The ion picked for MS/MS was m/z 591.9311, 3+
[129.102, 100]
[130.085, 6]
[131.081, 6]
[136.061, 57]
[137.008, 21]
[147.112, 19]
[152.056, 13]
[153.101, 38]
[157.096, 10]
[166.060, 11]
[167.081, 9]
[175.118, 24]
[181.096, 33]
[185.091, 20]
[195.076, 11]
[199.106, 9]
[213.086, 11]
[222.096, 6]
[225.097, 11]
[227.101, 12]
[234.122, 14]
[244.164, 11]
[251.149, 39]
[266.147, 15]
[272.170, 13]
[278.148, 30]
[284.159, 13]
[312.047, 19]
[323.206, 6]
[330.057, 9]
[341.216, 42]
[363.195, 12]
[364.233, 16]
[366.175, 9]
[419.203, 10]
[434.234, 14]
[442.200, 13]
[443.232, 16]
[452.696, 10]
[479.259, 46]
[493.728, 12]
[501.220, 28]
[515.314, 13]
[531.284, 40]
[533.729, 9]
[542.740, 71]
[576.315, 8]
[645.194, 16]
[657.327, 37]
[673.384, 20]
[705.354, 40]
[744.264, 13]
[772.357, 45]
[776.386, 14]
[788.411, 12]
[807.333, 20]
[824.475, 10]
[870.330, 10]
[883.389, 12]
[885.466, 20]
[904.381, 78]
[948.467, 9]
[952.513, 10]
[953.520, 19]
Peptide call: IHIDPEAQDGS(ph)PATSR
Match confidence: 99%
Molecular formula: C70H113N22O30P
Precursor error: -0.9 ppm
Share of listed intensity explained: 27%
Bonds covered: 11 of 15
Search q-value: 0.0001
Taxon: Rattus norvegicus
Measured neutral mass: 1772.771 Da
Order not fixed by the main ion series: I1-H2, D9-S11, T14-S15
Assigned peaks: 175.118 [y1], 363.195 [y3], 434.234 [y4], 531.284 [y5], 266.147 [y5^2], 870.330 [y8], 251.149 [b2], 364.233 [b3], 479.259 [b4], 576.315 [b5], 705.354 [b6], 776.386 [b7], 657.327 [y7-H3PO4], 772.357 [y8-H3PO4], 366.175 [internal HID]

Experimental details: Species listed for the study: Macaca mulatta and Rattus norvegicus. Protein cleavage by trypsin. The instrument was Q Exactive.